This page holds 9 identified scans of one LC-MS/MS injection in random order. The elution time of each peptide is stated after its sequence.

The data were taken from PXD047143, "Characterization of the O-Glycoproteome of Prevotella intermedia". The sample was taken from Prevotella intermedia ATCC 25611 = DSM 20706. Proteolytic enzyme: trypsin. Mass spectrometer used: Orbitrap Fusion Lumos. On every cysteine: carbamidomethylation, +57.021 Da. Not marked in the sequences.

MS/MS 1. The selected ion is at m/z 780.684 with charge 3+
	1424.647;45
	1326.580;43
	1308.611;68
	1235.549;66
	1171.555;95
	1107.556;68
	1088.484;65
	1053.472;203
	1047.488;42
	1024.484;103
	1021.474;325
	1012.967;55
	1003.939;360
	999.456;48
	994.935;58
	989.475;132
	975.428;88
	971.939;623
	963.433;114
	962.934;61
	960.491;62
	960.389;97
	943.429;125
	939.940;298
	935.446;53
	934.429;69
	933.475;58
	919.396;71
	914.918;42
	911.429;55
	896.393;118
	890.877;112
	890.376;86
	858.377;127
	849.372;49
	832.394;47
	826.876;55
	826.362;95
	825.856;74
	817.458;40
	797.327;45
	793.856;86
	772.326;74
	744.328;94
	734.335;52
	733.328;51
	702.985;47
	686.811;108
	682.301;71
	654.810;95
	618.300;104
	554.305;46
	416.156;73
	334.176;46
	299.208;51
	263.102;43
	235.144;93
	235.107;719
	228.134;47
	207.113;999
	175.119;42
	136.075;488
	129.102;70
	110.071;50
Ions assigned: y1 = 175.119, y6 = 682.301, y7 = 797.327, y8 = 960.389, y9 = 1088.484, y10 = 1235.549, y11^2+ = 686.811, y12^2+ = 744.328, y13^2+ = 825.856, y14^2+ = 890.376, y16^2+ = 975.428, y17^2+ = 1003.939, y18^2+ = 1053.472, b2 = 235.107, b3 = 334.176, y6-64 = 618.300, y7-64 = 733.328, y8-64 = 896.393, y9-64 = 1024.484, y10-64 = 1171.555, y11-64 = 1308.611, y11-64^2+ = 654.810, y13-64^2+ = 793.856, y14-64^2+ = 858.377, y16-64^2+ = 943.429, y17-64^2+ = 971.939, y17-18^2+ = 994.935, y18-64^2+ = 1021.474, a2 = 207.113, int. GGI = 228.134, int. YDH = 416.156, H immonium = 110.071, Y immonium = 136.075, y13^2+ isotope = 826.362, y14^2+ isotope = 890.877
Putative peptide: AYVGGIEYDHFKYDM[Oxidation]VM[Oxidation]GGR (confidence 0.99)
tR = 34.7 min

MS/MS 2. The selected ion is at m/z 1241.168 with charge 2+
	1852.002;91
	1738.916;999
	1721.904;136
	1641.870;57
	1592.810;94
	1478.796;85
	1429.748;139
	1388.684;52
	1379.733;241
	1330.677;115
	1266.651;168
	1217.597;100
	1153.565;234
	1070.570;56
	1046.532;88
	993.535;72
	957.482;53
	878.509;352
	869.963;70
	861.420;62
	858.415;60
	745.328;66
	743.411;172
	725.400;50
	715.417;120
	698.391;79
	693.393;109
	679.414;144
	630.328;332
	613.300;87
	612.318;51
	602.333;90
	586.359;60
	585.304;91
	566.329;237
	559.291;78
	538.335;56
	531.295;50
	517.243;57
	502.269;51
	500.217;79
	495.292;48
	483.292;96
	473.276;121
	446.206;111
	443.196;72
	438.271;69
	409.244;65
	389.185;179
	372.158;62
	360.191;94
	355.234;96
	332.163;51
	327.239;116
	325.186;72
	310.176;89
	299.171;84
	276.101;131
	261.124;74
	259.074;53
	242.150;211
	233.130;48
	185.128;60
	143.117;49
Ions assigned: y2 = 310.176, y3 = 409.244, y6 = 693.393, y8 = 878.509, y9 = 993.535, y10 = 1153.565, y11 = 1266.651, y12 = 1379.733, y13 = 1478.796, y14 = 1641.870, y15 = 1738.916, y15^2+ = 869.963, y16 = 1852.002, b2 = 185.128, b3 = 242.150, b4 = 355.234, b5 = 483.292, b6 = 630.328, b7 = 743.411, y15-17 = 1721.904, b6-64 = 566.329, b6-18 = 612.318, b6-17 = 613.300, b7-64 = 679.414, b7-18 = 725.400, a4 = 327.239, a6 = 602.333, a7 = 715.417, int. M[Oxidation]I-28 = 233.130, int. M[Oxidation]I = 261.124, int. QM[Oxidation] = 276.101, int. GIQ = 299.171, int. PYV = 360.191, int. IQM[Oxidation] = 389.185, int. GIQM[Oxidation] = 446.206, int. IPYV = 473.276, int. IQM[Oxidation]I = 502.269, int. PYVLI = 586.359
Putative peptide: ALGIQM[Oxidation]IPYVLICDGKGNIVYK (confidence 0.99)
tR = 49.5 min

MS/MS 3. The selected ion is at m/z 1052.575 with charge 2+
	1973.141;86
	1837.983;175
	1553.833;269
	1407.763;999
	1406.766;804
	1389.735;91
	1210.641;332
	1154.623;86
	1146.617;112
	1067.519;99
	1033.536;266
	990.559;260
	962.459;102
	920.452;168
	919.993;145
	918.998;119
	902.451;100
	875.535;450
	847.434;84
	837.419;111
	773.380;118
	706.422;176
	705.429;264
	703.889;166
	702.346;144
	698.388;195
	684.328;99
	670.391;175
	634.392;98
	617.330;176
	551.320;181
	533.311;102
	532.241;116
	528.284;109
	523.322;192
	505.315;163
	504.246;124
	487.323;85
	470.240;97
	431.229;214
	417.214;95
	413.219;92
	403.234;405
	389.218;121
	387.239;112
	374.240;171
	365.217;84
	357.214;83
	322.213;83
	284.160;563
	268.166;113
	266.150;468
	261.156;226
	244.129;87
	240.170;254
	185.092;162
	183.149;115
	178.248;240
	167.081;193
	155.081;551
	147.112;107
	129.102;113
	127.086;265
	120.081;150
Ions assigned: y1 = 147.112, y2 = 261.156, y3 = 374.240, y4 = 487.323, y5 = 634.392, y6 = 705.429, y8 = 875.535, y9 = 990.559, y11 = 1210.641, y13 = 1406.766, y13^2+ = 703.889, y14 = 1553.833, y17^2+ = 918.998, b2 = 155.081, b3 = 268.166, b4 = 365.217, b6 = 551.320, b7 = 698.388, y1-18 = 129.102, y2-17 = 244.129, y3-17 = 357.214, y13-17 = 1389.735, b6-18 = 533.311, a2 = 127.086, a3 = 240.170, a6 = 523.322, a7 = 670.391, int. PS-18 = 167.081, int. PS = 185.092, int. PSV-18 = 266.150, int. PSV = 284.160, int. GIAF = 389.218, int. PVGY = 417.214, int. PSVF = 431.229, int. PSVFP = 528.284, int. PVGYD = 532.241, F immonium = 120.081, y13 isotope = 1407.763
Putative peptide: GPIPSVFPVGYDGIAFIINK (confidence 0.99)
tR = 62.1 min

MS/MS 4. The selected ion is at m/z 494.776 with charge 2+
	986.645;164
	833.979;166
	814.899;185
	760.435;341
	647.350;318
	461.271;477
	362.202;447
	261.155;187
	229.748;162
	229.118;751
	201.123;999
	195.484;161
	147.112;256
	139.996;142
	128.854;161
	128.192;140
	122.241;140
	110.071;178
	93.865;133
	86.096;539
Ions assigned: y1 = 147.112, y2 = 261.155, y3 = 362.202, y4 = 461.271, y5 = 647.350, y6 = 760.435, b2 = 229.118, a2 = 201.123, L/I immonium = 86.096
Putative peptide: VEIWVTNK (confidence 0.99)
tR = 34.5 min

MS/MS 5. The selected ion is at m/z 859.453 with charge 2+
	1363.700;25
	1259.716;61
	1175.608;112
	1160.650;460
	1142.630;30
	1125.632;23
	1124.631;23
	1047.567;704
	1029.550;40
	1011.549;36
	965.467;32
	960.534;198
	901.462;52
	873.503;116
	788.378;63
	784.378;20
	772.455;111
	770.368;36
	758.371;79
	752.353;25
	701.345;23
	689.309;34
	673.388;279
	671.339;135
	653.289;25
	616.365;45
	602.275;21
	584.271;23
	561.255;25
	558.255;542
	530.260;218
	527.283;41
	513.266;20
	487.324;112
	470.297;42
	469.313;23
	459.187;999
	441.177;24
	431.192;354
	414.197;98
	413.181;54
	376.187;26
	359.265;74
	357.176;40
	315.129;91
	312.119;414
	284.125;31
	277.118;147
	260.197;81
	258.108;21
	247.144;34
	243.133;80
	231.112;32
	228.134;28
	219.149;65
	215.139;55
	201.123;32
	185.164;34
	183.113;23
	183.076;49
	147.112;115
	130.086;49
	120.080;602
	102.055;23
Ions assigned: y1 = 147.112, y2 = 260.197, y3 = 359.265, y4 = 487.324, y5 = 616.365, y6 = 673.388, y7 = 772.455, y8 = 873.503, y9 = 960.534, y10 = 1047.567, y11 = 1160.650, y12 = 1259.716, b2 = 183.076, b3 = 312.119, b4 = 459.187, b5 = 558.255, b6 = 671.339, b7 = 758.371, y1-17 = 130.086, y4-18 = 469.313, y4-17 = 470.297, y10-18 = 1029.550, y11-18 = 1142.630, b4-18 = 441.177, a3 = 284.125, a4 = 431.192, a5 = 530.260, int. IS-18 = 183.113, int. IS = 201.123, int. FV-28 = 219.149, int. QV = 228.134, int. FV = 247.144, int. EQ = 258.108, int. EF = 277.118, int. GEQ = 315.129, int. EQV = 357.176, int. EFV = 376.187, int. VGEQ = 414.197, E immonium = 102.055, F immonium = 120.080
Putative peptide: [Gln->pyro-Glu]-QAEFVISSTVGEQVIK (confidence 0.99)
tR = 55.7 min

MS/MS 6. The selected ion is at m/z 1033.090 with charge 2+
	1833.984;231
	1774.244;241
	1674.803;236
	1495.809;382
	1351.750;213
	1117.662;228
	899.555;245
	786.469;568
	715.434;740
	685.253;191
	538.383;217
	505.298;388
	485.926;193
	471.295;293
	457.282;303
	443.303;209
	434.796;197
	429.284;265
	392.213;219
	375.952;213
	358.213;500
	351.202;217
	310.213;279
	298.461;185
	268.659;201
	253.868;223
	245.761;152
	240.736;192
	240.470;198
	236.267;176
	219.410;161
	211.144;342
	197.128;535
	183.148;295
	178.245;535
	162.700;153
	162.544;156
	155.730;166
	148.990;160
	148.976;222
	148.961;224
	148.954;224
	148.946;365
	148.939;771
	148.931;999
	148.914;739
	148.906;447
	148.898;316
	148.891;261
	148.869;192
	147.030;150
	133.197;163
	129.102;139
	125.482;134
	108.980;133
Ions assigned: y4 = 392.213, y5 = 505.298, y7 = 715.434, y8 = 786.469, y9 = 899.555, y11 = 1117.662, y13 = 1351.750, y15 = 1495.809, b2 = 197.128, b3 = 310.213, b4 = 457.282, y1-18 = 129.102, a4 = 429.284, int. PIF = 358.213, int. PIFL = 471.295
Putative peptide: VPIFLGSSFAFIAPIISASK (confidence 0.99)
tR = 65.2 min

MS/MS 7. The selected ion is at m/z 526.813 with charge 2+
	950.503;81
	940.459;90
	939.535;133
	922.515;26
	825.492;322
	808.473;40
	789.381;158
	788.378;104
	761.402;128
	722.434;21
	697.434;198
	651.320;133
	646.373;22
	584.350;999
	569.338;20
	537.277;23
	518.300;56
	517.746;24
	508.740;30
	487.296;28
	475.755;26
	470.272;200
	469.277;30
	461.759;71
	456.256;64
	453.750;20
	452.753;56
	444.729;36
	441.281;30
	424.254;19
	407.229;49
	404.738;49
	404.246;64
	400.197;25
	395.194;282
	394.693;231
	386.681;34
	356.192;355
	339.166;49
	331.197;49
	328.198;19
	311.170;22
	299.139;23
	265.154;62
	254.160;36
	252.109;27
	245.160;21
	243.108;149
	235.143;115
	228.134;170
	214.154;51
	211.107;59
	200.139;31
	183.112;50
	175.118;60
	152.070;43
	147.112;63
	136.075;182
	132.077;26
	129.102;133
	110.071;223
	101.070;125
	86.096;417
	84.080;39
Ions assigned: y1 = 147.112, y3 = 331.197, y4 = 487.296, y5 = 584.350, y6 = 697.434, y7 = 825.492, y8 = 939.535, y8^2+ = 470.272, b2 = 228.134, b3 = 356.192, b4 = 469.277, b6 = 722.434, y1-18 = 129.102, y7-17 = 808.473, y7-18^2+ = 404.246, y7-17^2+ = 404.738, y8-17 = 922.515, y8-17^2+ = 461.759, b2-17 = 211.107, b3-17 = 339.166, a2 = 200.139, a3 = 328.198, a4 = 441.281, precursor-17^2+ = 518.300, int. NQ = 243.108, int. PR = 254.160, K-17 immonium = 84.080, L/I immonium = 86.096, Q immonium = 101.070
Putative peptide: INQIPRPSK (confidence 0.99)
tR = 21.9 min

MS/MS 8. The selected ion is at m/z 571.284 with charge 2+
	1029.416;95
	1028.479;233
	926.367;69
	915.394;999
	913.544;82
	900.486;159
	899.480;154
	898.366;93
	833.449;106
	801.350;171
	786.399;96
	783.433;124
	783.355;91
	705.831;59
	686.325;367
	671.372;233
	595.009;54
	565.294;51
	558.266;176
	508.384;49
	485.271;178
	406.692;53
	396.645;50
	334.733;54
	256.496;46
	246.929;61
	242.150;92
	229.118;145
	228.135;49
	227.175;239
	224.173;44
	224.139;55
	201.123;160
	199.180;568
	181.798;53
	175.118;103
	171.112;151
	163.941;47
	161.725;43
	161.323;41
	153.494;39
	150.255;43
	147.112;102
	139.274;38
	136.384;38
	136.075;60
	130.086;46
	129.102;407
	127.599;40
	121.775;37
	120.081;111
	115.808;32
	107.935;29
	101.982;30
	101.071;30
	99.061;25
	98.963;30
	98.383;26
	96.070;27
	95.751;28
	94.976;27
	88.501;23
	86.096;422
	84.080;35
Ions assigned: y1 = 175.118, y4 = 558.266, y5 = 686.325, y6 = 801.350, y7 = 915.394, y8 = 1028.479, b2 = 227.175, y7-17 = 898.366, a2 = 199.180, int. LN = 228.135, L/I immonium = 86.096, Q immonium = 101.071, Y immonium = 136.075
Putative peptide: ILNDQGYYR (confidence 0.99)
tR = 28.9 min

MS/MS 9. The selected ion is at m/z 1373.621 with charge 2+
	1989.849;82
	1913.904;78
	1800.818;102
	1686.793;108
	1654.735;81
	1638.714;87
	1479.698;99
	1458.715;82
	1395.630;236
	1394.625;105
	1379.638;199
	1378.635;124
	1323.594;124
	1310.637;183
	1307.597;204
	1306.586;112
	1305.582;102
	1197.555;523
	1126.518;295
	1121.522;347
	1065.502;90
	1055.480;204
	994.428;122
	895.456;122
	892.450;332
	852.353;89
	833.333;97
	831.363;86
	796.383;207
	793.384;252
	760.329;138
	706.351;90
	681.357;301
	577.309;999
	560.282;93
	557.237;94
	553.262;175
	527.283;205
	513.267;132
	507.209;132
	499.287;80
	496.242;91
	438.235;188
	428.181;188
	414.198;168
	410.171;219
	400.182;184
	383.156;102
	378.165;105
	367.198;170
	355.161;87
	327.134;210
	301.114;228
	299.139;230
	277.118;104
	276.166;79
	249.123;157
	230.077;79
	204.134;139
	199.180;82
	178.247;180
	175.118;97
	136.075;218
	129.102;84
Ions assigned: y2 = 204.134, y3 = 367.198, y4 = 438.235, y5 = 553.262, y6 = 681.357, y7 = 796.383, y8 = 895.456, y9 = 1055.480, y10 = 1126.518, y11 = 1197.555, y12 = 1310.637, y16 = 1800.818, y17 = 1913.904, b2 = 327.134, b3 = 428.181, b6 = 833.333, y1-18 = 129.102, b3-18 = 410.171, b4-18 = 557.237, a2 = 299.139, a3 = 400.182, int. TFE = 378.165, int. TFEE = 507.209, Y immonium = 136.075
Putative peptide: YYTFEELDNNFIAACVDKDAYGK (confidence 0.99)
tR = 49.3 min